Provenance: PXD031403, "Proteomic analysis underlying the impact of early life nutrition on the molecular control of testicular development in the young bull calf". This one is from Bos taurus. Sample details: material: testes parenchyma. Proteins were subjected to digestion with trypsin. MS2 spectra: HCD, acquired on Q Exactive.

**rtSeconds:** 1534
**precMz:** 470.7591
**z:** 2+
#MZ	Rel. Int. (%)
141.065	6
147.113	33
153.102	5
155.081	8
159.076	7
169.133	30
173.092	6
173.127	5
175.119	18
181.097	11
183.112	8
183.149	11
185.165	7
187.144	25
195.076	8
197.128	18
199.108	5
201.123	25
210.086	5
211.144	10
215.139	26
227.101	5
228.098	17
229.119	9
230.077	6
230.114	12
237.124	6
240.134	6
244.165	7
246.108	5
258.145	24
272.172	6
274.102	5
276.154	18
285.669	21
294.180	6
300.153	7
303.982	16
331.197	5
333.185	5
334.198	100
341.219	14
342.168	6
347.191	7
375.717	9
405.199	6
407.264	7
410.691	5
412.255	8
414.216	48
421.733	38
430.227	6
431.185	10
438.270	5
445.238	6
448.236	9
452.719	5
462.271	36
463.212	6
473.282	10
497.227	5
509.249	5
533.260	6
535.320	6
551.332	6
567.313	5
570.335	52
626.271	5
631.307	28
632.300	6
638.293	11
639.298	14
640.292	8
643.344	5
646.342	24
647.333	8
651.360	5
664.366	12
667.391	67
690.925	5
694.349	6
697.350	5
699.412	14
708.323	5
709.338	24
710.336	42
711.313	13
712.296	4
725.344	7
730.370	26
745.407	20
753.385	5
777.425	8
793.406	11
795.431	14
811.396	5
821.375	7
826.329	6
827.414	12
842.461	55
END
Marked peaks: 147.113: y_1, 183.149: a_2, 211.144: b_2, 331.197: y_3, 414.216: y_8++, 445.238: y_4, 631.307: y_6, 730.370: y_7, 827.414: y_8
Suggested sequence: LPVADNPSK (0.90)
PTMs: none
Precursor mass error: +1.2 ppm
Explained intensity: 13%
Bonds covered: 6 of 8
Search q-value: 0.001